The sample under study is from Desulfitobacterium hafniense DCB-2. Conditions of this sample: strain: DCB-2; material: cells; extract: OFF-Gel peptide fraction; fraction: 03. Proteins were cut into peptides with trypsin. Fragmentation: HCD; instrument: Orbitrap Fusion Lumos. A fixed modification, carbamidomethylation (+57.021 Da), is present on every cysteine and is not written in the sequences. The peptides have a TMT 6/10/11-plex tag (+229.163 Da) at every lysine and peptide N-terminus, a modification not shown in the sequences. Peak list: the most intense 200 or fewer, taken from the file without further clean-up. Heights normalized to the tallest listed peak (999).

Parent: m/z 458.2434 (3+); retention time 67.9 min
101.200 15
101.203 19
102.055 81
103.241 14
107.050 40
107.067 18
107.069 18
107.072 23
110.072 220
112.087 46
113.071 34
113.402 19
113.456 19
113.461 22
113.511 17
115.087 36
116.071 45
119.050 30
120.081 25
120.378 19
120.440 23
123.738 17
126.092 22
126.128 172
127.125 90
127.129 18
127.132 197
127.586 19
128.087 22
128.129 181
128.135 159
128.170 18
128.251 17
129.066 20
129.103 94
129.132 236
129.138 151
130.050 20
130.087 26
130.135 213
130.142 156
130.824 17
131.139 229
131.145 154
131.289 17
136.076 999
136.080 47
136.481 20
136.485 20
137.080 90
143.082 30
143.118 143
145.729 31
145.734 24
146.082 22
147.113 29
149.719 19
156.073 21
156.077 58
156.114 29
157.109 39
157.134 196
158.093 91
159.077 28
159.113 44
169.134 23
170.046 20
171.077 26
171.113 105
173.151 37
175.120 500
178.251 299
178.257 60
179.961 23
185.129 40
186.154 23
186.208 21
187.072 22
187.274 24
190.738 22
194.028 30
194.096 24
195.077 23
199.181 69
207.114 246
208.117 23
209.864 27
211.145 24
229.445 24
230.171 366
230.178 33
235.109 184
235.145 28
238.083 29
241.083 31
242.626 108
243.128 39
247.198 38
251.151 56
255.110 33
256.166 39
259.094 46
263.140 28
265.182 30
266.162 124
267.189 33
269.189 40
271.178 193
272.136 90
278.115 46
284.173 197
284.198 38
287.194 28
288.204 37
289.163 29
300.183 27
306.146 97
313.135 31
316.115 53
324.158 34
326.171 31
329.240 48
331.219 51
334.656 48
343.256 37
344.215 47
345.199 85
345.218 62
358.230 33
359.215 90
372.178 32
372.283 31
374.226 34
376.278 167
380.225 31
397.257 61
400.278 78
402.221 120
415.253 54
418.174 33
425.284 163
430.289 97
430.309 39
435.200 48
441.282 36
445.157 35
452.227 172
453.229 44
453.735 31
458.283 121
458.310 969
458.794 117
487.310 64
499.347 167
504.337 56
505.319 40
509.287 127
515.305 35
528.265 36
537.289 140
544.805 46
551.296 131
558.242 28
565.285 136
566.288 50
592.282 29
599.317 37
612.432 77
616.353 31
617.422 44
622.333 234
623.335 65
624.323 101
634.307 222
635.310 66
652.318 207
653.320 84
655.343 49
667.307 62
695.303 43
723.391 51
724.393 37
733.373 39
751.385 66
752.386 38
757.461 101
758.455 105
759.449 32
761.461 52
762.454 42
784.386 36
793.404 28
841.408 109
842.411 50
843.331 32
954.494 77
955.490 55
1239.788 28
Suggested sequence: DGYSVAVYNR (very high, 99%)
Elemental formula: C58[13C]4H94N15[15N]O19
Monoisotopic mass: 1371.6986 Da
Precursor error: +7.1 ppm
Bonds covered: 9 of 9
Residues the ladder does not order: none
Marked peaks: y1 +R (175.120), y2 +N (289.163), y3 +Y (452.227), y4 +V (551.296), y5 +A (622.333), b1 +D (345.199), b2 +G (402.221), b3 +Y (565.285), b4 +S (652.318), b5 +V (751.385), y1-H2O (157.109), y1-NH3 (158.093), y2-NH3 (272.136), y3-NH3 (435.200), b4-H2O (634.307), b5-H2O (733.373), a2 (374.226), a3 (537.289), a4 (624.323), a5 (723.391), R-NH3 immonium (112.087), Y immonium (136.076), cleaved tag (230.171), reporter (126.128), reporter (127.125), reporter (127.129), reporter (127.132), reporter (128.129), reporter (128.135), reporter (129.132), reporter (129.138), reporter (130.135), reporter (130.142), reporter (131.139), reporter (131.145), y3 iso1 (453.229), b3 iso1 (566.288), y5 iso1 (623.335), b4-H2O iso1 (635.310), b4 iso1 (653.320), a5 iso1 (724.393), b5 iso1 (752.386)